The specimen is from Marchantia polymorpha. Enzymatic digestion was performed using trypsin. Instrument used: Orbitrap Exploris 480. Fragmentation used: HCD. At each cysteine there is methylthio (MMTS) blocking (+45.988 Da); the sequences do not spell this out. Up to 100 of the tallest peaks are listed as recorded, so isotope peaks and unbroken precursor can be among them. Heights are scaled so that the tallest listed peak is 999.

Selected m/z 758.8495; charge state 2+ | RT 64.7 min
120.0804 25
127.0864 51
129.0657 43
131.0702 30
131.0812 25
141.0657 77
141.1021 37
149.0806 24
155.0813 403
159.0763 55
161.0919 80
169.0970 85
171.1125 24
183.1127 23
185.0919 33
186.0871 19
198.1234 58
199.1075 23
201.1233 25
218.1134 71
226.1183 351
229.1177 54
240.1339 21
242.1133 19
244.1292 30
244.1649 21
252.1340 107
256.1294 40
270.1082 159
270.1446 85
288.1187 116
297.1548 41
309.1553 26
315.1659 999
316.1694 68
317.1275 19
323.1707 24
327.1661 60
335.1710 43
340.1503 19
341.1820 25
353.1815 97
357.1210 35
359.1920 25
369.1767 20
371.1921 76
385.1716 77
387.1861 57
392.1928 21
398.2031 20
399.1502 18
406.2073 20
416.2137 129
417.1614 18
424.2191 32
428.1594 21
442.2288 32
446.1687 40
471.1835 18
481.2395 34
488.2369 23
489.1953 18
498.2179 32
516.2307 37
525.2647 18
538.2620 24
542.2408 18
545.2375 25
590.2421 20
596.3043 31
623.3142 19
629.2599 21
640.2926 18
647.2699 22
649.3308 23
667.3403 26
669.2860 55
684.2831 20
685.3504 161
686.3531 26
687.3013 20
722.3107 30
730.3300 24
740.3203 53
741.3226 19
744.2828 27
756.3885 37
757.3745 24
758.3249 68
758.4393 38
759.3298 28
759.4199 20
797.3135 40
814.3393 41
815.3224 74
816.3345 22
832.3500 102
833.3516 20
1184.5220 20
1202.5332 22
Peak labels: {"161.09": "y2+", "218.11": "y3+", "315.17": "y4+", "416.21": "y5+", "685.35": "y8+", "756.39": "y9+", "159.08": "b2+", "288.12": "b3+", "387.19": "b4+", "516.23": "b5+", "647.27": "b6+", "832.35": "b8+", "1202.53": "b12+", "297.15": "y4-H2O+", "398.20": "y5-H2O+", "667.34": "y8-H2O+", "141.07": "b2-H2O+", "270.11": "b3-H2O+", "369.18": "b4-H2O+", "498.22": "b5-H2O+", "629.26": "b6-H2O+", "744.28": "b7-NH3+", "814.34": "b8-H2O+", "815.32": "b8-NH3+", "1184.52": "b12-H2O+", "131.08": "a2+", "359.19": "a4+", "488.24": "a5+", "127.09": "internal-PG-CO", "129.07": "internal-GA", "141.10": "internal-AP-CO", "155.08": "internal-PG", "169.10": "internal-AP", "171.11": "internal-TP-CO", "186.09": "internal-NA", "199.11": "internal-TP", "201.12": "internal-EV-CO", "226.12": "internal-PGA", "229.12": "internal-EV", "240.13": "internal-APA", "252.13": "internal-PAT-H2O", "256.13": "internal-TPG", "270.14": "internal-PAT", "317.13": "internal-MNA", "327.17": "internal-TPGA", "341.18": "internal-APAT", "371.19": "internal-PATT", "446.17": "internal-EMNA", "525.26": "internal-PATTPG", "316.17": "y4+ isotope", "686.35": "y8+ isotope", "833.35": "b8+ isotope"}
Rank 1: GTEVEMNAPATTPGAA
Certainty: 0.99
Modified residues: none | Formula: C62H101N17O25S | Calculated mass: 1515.6875 Da | Precursor error: -2.0 ppm | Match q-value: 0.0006 | Taxon: Marchantia polymorpha | Peptide ends: one end was not made by the enzyme